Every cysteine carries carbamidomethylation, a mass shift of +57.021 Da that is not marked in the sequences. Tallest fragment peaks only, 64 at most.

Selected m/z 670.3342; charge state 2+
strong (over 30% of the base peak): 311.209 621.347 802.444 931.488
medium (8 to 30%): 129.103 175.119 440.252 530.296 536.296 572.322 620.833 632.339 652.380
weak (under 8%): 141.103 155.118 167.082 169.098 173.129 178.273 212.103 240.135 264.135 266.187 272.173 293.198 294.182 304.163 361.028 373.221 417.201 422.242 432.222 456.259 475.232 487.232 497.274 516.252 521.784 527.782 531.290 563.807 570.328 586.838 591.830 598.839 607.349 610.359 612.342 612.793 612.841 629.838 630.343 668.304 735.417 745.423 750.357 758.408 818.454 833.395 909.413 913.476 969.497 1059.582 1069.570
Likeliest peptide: no reliable match

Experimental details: Organisms in this study: Saccharomyces cerevisiae and Homo sapiens. MS/MS acquired on Orbitrap Fusion Lumos.